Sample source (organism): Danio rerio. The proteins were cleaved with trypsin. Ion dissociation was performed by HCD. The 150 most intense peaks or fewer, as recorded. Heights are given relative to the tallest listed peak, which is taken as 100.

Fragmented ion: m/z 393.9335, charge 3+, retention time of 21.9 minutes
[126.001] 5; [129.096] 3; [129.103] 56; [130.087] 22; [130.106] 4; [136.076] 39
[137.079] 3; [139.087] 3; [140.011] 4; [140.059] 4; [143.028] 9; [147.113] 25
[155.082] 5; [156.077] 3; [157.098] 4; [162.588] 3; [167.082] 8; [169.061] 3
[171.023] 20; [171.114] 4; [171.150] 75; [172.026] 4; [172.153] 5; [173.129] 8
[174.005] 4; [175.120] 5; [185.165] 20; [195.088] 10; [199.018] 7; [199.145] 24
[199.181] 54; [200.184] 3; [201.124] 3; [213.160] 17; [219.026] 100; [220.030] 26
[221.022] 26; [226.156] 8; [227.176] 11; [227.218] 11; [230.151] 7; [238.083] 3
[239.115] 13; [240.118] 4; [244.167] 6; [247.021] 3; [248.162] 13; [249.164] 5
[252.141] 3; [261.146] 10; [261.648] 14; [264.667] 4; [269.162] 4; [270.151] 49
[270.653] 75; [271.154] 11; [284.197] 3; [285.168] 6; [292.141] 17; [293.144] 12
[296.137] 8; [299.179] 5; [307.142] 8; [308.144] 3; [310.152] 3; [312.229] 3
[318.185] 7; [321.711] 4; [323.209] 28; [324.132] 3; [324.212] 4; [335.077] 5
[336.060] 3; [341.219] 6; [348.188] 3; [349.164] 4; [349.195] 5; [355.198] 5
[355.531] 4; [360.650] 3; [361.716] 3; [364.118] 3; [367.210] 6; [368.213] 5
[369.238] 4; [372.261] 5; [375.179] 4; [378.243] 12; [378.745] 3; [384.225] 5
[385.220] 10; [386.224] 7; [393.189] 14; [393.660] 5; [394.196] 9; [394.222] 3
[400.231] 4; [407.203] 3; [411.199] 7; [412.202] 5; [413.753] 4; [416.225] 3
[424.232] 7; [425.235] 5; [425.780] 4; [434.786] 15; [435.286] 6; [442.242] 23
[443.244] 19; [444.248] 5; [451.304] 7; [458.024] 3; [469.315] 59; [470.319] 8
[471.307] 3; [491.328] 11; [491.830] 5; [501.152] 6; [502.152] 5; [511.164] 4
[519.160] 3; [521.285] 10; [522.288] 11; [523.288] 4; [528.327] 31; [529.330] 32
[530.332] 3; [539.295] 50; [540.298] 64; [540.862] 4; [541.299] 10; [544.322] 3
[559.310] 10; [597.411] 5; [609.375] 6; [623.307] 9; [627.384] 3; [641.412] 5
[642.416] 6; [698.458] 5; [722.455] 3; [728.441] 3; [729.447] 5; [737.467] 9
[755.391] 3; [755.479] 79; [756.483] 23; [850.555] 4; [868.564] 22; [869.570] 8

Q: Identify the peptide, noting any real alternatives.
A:
1) VVLIGTKPPKK - 99%

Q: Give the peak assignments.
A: 755.479 is y7+, 171.150 is a2+, 469.315 is y4+, 129.103 is y1-H2O+, 323.209 is KPP internal, 147.113 is y1+, 199.145 is b2+, 756.483 is y7+ iso1, 868.564 is y8+, 130.087 is y1-NH3+, 434.786 is y8++, 378.243 is y7++, 491.328 is y9++, 737.467 is y7-H2O+, 470.319 is y4+ iso1, 869.570 is y8+ iso1, 451.304 is y4-H2O+, 341.219 is y6-NH3++, 435.286 is y8++ iso1, 491.830 is y9++ iso1, 597.411 is y5+, 698.458 is y6+, 372.261 is y3+, 172.153 is a2+ iso1, 384.225 is GTKP internal, 425.780 is y8-H2O++, 540.862 is y10++, 130.106 is y1-H2O+ iso1, 850.555 is y8-H2O+, 324.212 is KPP internal iso1, 369.238 is y7-H2O++, 378.745 is y7++ iso1, 284.197 is LIG internal, 312.229 is b3+

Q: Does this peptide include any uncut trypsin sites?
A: It contains 1, located after K10.

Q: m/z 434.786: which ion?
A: m/z 434.786 is identified as y8++, representing the last 8 residues (IGTKPPKK), charge 2+.

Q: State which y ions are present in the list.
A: y1, y3, y4, y5, y6, y7, y8, y9 and y10.

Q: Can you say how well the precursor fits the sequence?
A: The theoretical m/z is 393.9323, which gives an error of +3.0 ppm.